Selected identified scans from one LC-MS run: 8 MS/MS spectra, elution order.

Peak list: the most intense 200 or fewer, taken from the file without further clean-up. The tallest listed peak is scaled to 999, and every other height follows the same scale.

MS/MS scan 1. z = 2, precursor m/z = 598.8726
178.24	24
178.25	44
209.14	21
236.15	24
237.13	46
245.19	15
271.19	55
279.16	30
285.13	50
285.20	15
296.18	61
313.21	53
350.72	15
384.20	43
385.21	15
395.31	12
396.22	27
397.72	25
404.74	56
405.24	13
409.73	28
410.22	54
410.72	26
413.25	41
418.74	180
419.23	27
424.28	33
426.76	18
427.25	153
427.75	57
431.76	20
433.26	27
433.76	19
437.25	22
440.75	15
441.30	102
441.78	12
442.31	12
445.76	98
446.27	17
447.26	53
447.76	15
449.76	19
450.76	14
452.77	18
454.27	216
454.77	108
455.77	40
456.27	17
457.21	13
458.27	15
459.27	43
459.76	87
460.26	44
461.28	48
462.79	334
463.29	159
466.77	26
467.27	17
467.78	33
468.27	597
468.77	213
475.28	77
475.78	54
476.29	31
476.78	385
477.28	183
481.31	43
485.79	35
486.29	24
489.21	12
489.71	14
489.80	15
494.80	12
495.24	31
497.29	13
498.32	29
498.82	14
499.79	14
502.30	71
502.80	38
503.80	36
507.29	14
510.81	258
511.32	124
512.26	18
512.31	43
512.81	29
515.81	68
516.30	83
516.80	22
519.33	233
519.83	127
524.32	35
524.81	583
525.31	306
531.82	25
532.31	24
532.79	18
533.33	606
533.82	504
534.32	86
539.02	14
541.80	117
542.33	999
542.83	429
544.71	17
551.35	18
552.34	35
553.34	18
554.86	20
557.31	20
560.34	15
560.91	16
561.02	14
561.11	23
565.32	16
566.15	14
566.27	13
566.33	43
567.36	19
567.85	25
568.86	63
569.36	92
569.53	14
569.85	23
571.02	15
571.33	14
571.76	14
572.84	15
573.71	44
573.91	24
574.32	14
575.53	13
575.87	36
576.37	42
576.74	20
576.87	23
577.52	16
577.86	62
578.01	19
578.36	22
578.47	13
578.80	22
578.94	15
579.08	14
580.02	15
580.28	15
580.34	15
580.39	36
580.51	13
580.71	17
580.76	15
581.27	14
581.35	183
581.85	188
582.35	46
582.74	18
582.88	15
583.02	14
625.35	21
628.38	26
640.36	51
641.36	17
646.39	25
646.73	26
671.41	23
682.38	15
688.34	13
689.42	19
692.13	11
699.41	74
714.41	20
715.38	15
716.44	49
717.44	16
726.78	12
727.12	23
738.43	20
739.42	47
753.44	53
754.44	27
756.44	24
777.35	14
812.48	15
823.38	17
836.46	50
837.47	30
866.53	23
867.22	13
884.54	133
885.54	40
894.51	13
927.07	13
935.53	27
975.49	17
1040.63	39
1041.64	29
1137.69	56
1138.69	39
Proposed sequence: RRKQFHVLL
Confidence: 99%
Modified residues: none
Protein match: THO complex subunit 7 (THOC7, Q6I9Y2)
Taxon: Homo sapiens
Fragment matches: y2 = 245.19, y4 = 481.31, y5 = 628.38, y6 = 756.44, y7 = 884.54, y8 = 1040.63, b2 = 313.21, b3 = 441.30, b4 = 569.36, b5 = 716.44, b6^2 = 427.25, b7^2 = 476.78, b8^2 = 533.33, y6-17 = 739.42, b2-17 = 296.18, b3-17 = 424.28, b4-18 = 551.35, b4-17 = 552.34, b5-17 = 699.41, b6-17 = 836.46, b6-17^2 = 418.74, b7-17 = 935.53, b7-18^2 = 467.78, b7-17^2 = 468.27, b8-18^2 = 524.32, b8-17^2 = 524.81, int HV-28 = 209.14, int HV = 237.13, int FH = 285.13, int RK = 285.20, int FHV = 384.20, int FHVL = 497.29, int QFHV = 512.26, int FHV iso1 = 385.21, b6-17^2 iso1 = 419.23, b6^2 iso1 = 427.75, b3 iso1 = 442.31, b7-17^2 iso1 = 468.77, b7^2 iso1 = 477.28, b8-17^2 iso1 = 525.31, b8^2 iso1 = 533.82, b8^2 iso2 = 534.32, b5 iso1 = 717.44, b6-17 iso1 = 837.47, y7 iso1 = 885.54, y8 iso1 = 1041.64

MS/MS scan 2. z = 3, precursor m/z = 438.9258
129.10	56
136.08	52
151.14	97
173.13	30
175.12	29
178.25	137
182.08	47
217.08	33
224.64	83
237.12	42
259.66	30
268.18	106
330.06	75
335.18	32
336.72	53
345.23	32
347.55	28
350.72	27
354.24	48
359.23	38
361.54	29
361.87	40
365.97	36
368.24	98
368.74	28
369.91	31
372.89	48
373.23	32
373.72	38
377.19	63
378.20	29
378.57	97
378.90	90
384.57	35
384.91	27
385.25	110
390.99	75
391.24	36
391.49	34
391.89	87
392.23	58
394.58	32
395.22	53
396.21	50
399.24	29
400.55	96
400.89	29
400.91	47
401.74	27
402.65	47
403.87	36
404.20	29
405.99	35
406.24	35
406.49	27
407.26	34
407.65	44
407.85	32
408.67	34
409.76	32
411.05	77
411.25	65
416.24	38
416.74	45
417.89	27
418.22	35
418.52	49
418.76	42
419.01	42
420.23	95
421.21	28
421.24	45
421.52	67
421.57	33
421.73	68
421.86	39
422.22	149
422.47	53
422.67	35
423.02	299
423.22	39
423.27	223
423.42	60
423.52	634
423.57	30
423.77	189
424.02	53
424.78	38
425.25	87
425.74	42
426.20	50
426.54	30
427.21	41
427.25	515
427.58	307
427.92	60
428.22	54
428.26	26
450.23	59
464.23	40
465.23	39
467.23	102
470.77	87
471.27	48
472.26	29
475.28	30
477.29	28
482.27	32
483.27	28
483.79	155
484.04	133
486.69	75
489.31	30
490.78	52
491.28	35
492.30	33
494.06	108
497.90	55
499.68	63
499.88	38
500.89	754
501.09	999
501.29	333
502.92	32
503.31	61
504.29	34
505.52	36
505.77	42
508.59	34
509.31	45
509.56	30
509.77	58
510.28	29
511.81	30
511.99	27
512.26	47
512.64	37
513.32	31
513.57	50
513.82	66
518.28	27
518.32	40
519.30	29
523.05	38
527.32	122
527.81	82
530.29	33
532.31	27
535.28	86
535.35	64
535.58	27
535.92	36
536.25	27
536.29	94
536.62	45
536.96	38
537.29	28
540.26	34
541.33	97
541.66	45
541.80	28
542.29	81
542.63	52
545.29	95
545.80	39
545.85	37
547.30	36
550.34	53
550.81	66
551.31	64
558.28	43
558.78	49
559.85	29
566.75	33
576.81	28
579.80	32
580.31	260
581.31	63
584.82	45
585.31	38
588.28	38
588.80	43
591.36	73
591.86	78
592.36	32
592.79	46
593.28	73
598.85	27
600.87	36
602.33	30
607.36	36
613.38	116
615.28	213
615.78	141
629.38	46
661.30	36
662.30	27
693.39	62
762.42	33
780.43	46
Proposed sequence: KRIHSLLERY
Confidence: 90%
Modified residues: none
Protein match: Probable ATP-dependent RNA helicase DDX60-like (DDX60L, Q5H9U9)
Taxon: Homo sapiens
Fragment matches: y1 = 182.08, y3 = 467.23, y4 = 580.31, y5 = 693.39, y6 = 780.43, b4 = 535.35, b4^2 = 268.18, b6^2 = 368.24, y6-18 = 762.42, b4-17 = 518.32, b4-17^2 = 259.66, b6-18^2 = 359.23, immonium Y = 136.08, b6^2 iso1 = 368.74, y4 iso1 = 581.31

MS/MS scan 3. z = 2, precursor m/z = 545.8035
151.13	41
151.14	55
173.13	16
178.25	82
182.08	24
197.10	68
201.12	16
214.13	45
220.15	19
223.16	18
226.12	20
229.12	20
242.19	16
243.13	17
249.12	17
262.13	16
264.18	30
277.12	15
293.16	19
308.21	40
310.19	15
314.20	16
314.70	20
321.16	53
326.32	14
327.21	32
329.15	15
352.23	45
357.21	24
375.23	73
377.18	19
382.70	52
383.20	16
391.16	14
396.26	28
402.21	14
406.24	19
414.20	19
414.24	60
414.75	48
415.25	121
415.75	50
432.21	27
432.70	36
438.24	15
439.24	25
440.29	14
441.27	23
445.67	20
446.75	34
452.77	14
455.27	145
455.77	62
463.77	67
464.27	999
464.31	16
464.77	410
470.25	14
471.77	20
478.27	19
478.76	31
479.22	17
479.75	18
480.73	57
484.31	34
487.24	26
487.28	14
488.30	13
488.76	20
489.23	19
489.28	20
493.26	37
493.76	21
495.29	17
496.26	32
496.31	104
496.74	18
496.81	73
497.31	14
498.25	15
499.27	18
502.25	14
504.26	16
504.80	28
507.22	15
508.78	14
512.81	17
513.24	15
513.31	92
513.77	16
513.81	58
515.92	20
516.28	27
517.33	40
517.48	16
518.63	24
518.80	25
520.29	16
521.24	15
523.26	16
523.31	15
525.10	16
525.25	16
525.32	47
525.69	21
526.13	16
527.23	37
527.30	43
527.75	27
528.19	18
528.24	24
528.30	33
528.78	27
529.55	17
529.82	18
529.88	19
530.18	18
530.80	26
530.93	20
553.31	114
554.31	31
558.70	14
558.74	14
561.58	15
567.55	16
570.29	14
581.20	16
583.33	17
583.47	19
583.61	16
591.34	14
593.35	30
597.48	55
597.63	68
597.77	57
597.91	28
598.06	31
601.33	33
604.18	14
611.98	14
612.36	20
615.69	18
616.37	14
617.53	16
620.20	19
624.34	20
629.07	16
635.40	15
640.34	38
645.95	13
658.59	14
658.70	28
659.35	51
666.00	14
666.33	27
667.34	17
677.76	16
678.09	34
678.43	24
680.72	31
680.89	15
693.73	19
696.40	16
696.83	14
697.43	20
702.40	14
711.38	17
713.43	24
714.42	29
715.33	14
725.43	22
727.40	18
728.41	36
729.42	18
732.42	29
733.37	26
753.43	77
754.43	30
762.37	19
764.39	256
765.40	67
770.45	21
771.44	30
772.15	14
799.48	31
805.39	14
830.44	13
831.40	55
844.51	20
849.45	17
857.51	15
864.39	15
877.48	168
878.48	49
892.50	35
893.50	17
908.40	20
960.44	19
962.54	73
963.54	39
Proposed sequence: GRLPESLRY
Confidence: 99%
Modified residues: none
Protein match: Tuberin (TSC2, P49815)
Taxon: Homo sapiens
Fragment matches: y1 = 182.08, y5 = 667.34, y6 = 764.39, y6^2 = 382.70, y7 = 877.48, y7^2 = 439.24, b2 = 214.13, b3 = 327.21, b5 = 553.31, b6 = 640.34, b7 = 753.43, b8^2 = 455.27, y2-17 = 321.16, y4-18 = 520.29, y8-17^2 = 508.78, b2-17 = 197.10, b3-17 = 310.19, b8-17 = 892.50, b8-17^2 = 446.75, a7 = 725.43, y6^2 iso1 = 383.20, b8^2 iso1 = 455.77, b5 iso1 = 554.31, b7 iso1 = 754.43, y6 iso1 = 765.40, y7 iso1 = 878.48, b8-17 iso1 = 893.50

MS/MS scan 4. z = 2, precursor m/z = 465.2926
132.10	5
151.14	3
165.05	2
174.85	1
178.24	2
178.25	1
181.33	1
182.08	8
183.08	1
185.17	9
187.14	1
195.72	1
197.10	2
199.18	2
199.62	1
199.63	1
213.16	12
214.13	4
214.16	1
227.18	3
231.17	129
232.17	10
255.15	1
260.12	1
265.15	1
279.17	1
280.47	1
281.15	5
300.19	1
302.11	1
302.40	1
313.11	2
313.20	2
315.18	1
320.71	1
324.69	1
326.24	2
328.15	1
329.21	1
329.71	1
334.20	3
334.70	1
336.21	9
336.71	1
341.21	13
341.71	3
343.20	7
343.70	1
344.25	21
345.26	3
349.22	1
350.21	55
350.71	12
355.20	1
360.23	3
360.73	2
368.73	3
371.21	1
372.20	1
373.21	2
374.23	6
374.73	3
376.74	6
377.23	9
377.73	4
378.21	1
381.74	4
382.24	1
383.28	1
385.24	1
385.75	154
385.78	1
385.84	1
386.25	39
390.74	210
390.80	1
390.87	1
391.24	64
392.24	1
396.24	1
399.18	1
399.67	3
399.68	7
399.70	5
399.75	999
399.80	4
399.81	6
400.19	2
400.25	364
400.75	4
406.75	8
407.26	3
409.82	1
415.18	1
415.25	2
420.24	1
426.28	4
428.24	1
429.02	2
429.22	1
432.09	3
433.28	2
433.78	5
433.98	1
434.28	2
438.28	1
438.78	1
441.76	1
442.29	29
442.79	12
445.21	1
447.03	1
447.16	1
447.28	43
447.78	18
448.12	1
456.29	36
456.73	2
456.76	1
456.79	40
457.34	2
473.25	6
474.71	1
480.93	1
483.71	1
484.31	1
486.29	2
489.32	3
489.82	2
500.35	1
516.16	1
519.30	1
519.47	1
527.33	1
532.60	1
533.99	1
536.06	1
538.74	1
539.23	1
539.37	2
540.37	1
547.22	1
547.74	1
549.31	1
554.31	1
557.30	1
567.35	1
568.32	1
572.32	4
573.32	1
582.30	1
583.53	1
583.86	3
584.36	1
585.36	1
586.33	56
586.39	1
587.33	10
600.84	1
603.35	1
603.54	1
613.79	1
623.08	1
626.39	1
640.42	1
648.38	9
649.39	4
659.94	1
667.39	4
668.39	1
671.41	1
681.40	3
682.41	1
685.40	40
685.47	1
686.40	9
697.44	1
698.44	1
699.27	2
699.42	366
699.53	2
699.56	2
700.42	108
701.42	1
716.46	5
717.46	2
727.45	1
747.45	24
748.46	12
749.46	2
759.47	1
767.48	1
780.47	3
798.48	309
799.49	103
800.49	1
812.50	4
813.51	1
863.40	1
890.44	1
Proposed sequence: GRTGTIIVI
Confidence: 90%
Modified residues: none
Protein match: Tyrosine-protein phosphatase non-receptor type 6 (PTPN6, P29350)
Taxon: Homo sapiens
Fragment matches: y1 = 132.10, y2 = 231.17, y3 = 344.25, y4 = 457.34, y7 = 716.46, b2 = 214.13, b3 = 315.18, b4 = 372.20, b5 = 473.25, b6 = 586.33, b7 = 699.42, b7^2 = 350.21, b8 = 798.48, b8^2 = 399.75, y2-18 = 213.16, y3-18 = 326.24, b2-17 = 197.10, b6-18 = 568.32, b7-18 = 681.40, b7-18^2 = 341.21, b8-18 = 780.47, b8-18^2 = 390.74, precursor-18^2 = 456.29, int II-28 = 199.18, int II = 227.18, int TGT = 260.12, int TGTI = 373.21, int GTII = 385.24, y2-18 iso1 = 214.16, y2 iso1 = 232.17, b7-18^2 iso1 = 341.71, y3 iso1 = 345.26, b7^2 iso1 = 350.71, b8-18^2 iso1 = 391.24, precursor-18^2 iso1 = 456.79, b6 iso1 = 587.33, b7-18 iso1 = 682.41, b7 iso1 = 700.42, b7 iso2 = 701.42, y7 iso1 = 717.46, b8 iso1 = 799.49, b8 iso2 = 800.49

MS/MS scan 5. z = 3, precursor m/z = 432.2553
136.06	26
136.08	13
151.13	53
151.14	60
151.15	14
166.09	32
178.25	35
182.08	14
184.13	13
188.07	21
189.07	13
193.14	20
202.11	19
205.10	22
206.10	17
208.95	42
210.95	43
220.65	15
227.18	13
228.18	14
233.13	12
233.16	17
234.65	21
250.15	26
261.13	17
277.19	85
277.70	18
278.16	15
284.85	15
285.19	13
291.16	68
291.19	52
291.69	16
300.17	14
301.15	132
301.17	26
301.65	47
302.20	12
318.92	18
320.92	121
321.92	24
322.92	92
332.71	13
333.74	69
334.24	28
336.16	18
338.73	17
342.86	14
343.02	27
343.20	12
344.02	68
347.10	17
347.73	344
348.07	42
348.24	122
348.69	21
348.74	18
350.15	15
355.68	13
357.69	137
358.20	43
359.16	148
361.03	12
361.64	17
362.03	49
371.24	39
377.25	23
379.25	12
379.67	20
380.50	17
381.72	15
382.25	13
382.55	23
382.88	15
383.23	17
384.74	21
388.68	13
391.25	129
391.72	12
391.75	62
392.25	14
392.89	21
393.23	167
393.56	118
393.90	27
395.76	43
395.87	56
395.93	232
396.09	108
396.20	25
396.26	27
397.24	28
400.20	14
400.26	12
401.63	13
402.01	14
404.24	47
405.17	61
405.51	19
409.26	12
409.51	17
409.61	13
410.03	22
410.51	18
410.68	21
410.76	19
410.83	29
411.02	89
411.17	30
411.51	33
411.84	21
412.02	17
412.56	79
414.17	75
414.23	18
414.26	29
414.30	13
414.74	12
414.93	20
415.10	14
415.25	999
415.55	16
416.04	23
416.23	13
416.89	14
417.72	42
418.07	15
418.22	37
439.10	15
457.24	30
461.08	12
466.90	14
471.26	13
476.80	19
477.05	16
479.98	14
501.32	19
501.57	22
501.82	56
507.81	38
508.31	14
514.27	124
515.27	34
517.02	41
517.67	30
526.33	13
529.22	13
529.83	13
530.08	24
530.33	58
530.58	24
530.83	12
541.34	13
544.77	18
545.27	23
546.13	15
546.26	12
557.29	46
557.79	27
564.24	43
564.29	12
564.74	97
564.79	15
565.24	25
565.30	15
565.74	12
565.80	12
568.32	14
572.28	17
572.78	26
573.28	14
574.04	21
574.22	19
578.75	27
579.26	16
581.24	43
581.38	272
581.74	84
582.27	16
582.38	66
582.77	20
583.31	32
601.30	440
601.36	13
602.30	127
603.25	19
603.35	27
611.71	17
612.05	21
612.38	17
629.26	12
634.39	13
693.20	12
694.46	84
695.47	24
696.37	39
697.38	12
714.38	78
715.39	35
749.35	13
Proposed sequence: TRLPLISGFYK
Confidence: 99%
Modified residues: none
Protein match: DNA-dependent protein kinase catalytic subunit (PRKDC, P78527)
Taxon: Homo sapiens
Fragment matches: y3 = 457.24, y4 = 514.27, y5 = 601.30, y5^2 = 301.15, y6 = 714.38, y6^2 = 357.69, b3 = 371.24, b4^2 = 234.65, b5 = 581.38, b5^2 = 291.19, b6 = 694.46, b6^2 = 347.73, b7^2 = 391.25, y6-18 = 696.37, y6-18^2 = 348.69, b6-18^2 = 338.73, b7-18^2 = 382.25, b8-18^2 = 410.76, immonium Y = 136.08, b5^2 iso1 = 291.69, y5^2 iso1 = 301.65, b6^2 iso1 = 348.24, b6^2 iso2 = 348.74, y6^2 iso1 = 358.20, b7^2 iso1 = 391.75, y4 iso1 = 515.27, b5 iso1 = 582.38, y5 iso1 = 602.30, b6 iso1 = 695.47, y6-18 iso1 = 697.38, y6 iso1 = 715.39

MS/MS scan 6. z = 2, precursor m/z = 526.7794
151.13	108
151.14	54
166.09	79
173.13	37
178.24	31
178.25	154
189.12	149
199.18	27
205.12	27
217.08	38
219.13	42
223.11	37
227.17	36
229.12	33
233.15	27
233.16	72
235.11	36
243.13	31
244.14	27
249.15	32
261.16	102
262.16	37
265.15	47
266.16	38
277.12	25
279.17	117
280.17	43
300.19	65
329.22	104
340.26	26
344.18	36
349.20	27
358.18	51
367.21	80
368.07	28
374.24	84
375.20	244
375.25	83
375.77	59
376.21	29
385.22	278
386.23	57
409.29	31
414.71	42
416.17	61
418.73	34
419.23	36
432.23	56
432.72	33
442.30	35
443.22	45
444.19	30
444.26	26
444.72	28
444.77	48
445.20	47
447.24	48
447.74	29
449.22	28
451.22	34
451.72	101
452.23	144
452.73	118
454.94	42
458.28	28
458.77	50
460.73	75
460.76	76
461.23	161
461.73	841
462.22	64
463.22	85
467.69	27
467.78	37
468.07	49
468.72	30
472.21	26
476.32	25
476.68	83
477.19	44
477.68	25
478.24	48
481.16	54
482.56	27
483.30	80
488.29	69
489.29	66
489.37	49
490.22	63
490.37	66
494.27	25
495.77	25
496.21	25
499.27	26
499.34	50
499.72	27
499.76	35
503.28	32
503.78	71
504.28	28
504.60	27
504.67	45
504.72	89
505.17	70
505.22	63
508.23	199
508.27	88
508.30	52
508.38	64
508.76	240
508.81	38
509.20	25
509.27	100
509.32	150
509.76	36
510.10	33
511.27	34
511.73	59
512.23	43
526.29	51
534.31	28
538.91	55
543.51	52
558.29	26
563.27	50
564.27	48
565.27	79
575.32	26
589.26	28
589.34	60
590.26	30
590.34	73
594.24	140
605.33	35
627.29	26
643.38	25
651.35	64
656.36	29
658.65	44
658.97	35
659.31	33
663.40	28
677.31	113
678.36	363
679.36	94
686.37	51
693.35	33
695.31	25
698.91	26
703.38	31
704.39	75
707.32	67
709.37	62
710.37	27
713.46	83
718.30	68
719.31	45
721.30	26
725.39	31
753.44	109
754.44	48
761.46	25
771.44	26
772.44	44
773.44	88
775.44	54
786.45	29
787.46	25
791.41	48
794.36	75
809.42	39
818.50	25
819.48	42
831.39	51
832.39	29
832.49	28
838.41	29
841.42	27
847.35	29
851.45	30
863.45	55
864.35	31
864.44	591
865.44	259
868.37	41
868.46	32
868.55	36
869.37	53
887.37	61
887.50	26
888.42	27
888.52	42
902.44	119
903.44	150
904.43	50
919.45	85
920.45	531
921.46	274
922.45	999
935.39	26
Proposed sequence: SRFSSLWGL
Confidence: 99%
Modified residues: none
Protein match: Rho guanine nucleotide exchange factor TIAM1 (TIAM1, Q13009)
Taxon: Homo sapiens
Fragment matches: y2 = 189.12, y3 = 375.20, y4 = 488.29, y5 = 575.32, y7 = 809.42, b4 = 478.24, b5 = 565.27, b6 = 678.36, b7 = 864.44, b7^2 = 432.72, b8^2 = 461.23, y7-18 = 791.41, b8-18^2 = 452.23, y3 iso1 = 376.21, b8-18^2 iso1 = 452.73, b6 iso1 = 679.36, b7 iso1 = 865.44

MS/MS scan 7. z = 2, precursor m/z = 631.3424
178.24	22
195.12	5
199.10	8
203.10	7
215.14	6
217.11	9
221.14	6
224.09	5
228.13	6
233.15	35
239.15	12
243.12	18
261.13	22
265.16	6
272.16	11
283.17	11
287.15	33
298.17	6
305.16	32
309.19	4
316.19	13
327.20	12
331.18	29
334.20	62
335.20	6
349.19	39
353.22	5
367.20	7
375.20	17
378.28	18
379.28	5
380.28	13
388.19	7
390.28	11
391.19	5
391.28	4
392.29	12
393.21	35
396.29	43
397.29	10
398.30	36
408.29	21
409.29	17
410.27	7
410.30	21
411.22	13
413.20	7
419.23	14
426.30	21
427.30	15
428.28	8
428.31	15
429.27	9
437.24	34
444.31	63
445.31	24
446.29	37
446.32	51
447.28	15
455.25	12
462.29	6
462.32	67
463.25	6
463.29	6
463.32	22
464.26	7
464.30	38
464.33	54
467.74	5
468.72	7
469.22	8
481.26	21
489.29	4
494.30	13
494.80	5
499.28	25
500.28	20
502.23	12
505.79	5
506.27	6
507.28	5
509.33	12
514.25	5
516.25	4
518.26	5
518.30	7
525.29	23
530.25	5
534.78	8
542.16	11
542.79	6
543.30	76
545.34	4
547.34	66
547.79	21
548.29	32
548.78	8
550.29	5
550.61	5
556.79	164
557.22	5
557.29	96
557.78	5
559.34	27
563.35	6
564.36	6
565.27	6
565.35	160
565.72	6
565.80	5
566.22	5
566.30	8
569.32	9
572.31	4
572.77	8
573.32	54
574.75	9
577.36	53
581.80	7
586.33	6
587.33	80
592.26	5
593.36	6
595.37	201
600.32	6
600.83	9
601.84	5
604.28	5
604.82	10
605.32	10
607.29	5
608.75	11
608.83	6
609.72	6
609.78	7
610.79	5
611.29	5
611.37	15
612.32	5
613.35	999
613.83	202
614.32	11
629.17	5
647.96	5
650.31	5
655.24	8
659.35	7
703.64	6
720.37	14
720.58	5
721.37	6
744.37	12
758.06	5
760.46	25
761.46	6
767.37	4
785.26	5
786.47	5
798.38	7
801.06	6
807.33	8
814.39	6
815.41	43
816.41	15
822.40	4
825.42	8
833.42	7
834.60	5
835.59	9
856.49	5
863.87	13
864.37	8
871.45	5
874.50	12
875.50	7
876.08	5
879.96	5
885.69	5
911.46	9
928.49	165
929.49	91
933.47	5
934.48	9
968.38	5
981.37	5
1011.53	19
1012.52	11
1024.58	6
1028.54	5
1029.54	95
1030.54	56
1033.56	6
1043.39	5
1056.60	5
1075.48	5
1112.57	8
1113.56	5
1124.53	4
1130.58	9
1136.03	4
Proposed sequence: [-17.0265]-QYLNKNALTTL
Confidence: 99%
Modified residues: cyclisation to pyroglutamate on the N-terminus
Protein match: Negative elongation factor A (NELFA, Q9H3P2)
Taxon: Homo sapiens
Fragment matches: y2 = 233.15, y3 = 334.20, y4 = 447.28, y7 = 760.46, y8 = 874.50, y9^2 = 494.30, b3 = 388.19, b4 = 502.23, b6 = 744.37, b7 = 815.41, b8 = 928.49, b9 = 1029.54, b10 = 1130.58, b10^2 = 565.80, y2-18 = 215.14, y3-18 = 316.19, y4-18 = 429.27, y8-18 = 856.49, b5-18 = 612.32, b7-17 = 798.38, b8-17 = 911.46, b9-18 = 1011.53, b9-17 = 1012.52, b9-18^2 = 506.27, b10-18 = 1112.57, b10-18^2 = 556.79, y3 iso1 = 335.20, y9^2 iso1 = 494.80, b10-18^2 iso1 = 557.29, y7 iso1 = 761.46, b7 iso1 = 816.41, y8 iso1 = 875.50, b8 iso1 = 929.49, b9 iso1 = 1030.54

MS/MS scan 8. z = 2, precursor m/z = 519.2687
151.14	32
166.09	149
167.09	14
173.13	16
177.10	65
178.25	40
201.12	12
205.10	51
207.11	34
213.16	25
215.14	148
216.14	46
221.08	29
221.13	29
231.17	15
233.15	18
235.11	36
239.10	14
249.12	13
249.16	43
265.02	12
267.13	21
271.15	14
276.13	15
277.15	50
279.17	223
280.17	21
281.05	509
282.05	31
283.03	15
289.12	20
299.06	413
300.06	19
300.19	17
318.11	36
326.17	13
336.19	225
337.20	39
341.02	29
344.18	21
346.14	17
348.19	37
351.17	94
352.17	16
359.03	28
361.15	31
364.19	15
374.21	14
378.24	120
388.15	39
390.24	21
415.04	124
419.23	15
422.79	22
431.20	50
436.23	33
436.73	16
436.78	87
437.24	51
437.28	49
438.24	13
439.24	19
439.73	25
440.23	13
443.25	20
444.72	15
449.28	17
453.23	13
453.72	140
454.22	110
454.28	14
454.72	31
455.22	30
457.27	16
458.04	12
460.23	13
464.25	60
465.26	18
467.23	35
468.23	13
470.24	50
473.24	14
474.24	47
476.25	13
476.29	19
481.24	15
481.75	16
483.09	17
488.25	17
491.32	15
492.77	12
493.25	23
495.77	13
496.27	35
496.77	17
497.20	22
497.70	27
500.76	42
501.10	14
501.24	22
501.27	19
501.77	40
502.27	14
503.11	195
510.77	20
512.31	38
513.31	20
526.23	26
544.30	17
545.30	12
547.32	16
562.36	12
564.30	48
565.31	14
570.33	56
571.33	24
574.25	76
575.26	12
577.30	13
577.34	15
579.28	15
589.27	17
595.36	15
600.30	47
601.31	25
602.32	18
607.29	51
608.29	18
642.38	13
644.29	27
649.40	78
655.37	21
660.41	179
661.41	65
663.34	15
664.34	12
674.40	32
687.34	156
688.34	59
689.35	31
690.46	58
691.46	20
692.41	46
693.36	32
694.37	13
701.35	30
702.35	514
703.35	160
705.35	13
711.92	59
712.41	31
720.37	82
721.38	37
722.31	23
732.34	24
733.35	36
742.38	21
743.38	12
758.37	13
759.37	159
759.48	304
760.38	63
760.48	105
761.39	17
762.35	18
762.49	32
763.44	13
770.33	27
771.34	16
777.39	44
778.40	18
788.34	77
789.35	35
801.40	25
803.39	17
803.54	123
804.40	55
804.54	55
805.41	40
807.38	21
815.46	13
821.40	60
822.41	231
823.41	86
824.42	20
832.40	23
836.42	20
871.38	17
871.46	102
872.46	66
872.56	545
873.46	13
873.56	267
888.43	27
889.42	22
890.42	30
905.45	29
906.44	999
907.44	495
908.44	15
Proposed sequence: [-17.0265]-QYAKDIGFI
Confidence: 99%
Modified residues: cyclisation to pyroglutamate on the N-terminus
Protein match: Small ribosomal subunit protein uS14 (RPS29, P62273)
Taxon: Homo sapiens
Fragment matches: y2 = 279.17, y3 = 336.19, y4 = 449.28, y5 = 564.30, y7 = 763.44, b3 = 346.14, b4 = 474.24, b6 = 702.35, b7 = 759.37, b8 = 906.44, b8^2 = 453.72, b8-18 = 888.43, b8-18^2 = 444.72, y2 iso1 = 280.17, y3 iso1 = 337.20, b8^2 iso1 = 454.22, y5 iso1 = 565.31, b6 iso1 = 703.35, b7 iso1 = 760.38, b8-18 iso1 = 889.42, b8 iso1 = 907.44, b8 iso2 = 908.44
Probable co-eluting peptide: AYLKAIVLF (2+), giving y1 = 166.09, b2 = 235.11, b3 = 348.19, y3 = 378.24, b4 = 476.29, y4 = 491.32, b5 = 547.32, y5 = 562.36, b6 = 660.41, y6 = 690.46, b7 = 759.48, y7 = 803.54, b8 = 872.56

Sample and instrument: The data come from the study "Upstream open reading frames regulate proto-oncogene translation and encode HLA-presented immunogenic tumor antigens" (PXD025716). Source organism: Homo sapiens. The peptides were analyzed without enzymatic digestion. Fragmentation method: CID.